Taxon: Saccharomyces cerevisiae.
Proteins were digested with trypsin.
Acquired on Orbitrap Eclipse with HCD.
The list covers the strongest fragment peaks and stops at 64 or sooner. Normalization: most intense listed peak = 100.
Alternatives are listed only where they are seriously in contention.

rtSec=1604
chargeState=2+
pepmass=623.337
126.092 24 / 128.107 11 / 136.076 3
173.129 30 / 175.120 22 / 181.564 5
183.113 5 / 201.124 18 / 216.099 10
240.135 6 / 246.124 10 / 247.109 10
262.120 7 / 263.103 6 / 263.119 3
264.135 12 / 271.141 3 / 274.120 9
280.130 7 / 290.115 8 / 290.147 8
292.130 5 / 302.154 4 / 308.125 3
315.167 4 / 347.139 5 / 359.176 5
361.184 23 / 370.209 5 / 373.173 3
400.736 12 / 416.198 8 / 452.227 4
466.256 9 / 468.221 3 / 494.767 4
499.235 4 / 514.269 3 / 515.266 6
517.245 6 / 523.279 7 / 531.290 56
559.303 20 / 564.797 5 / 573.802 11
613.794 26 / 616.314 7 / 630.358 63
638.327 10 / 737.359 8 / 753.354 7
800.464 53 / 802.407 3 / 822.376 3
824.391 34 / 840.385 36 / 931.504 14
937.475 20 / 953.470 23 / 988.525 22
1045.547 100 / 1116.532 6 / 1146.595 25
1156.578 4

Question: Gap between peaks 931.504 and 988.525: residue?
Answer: The gap is 57.021, which matches glycine (G), residue mass 57.021.

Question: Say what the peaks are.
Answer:
| m/z | ion |
|---|---|
| 175.120 | y1 +R |
| 290.147 | y2 +D |
| 361.184 | y3 +A |
| 531.290 | y4 +K(ac) |
| 630.358 | y5 +V |
| 800.464 | y6 +K(ac) |
| 400.736 | y6^2 |
| 931.504 | y7 +M |
| 466.256 | y7^2 |
| 988.525 | y8 +G |
| 494.767 | y8^2 |
| 1045.547 | y9 +G |
| 523.279 | y9^2 |
| 1146.595 | y10 +T |
| 573.802 | y10^2 |
| 201.124 | b2 +VT |
| 315.167 | b4 +GG |
| 616.314 | b6 +MK(ac) |
| 514.269 | y4-NH3 |
| 564.797 | y10-H2O^2 |
| 183.113 | b2-H2O |
| 240.135 | b3-H2O |
| 173.129 | a2 |
| 216.099 | internal TGG |
| 302.154 | internal MK(ac) |
| 347.139 | internal TGGM |
| 359.176 | internal GMK(ac) |
| 416.198 | internal GGMK(ac) |
| 126.092 | immonium K(ac)-NH3 |

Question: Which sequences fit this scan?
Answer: VTGGMK(ac)VK(ac)ADR
Conf.: 90%

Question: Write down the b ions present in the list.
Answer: b2, b4 and b6.

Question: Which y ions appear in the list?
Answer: y1, y2, y3, y4, y5, y6, y7, y8, y9 and y10.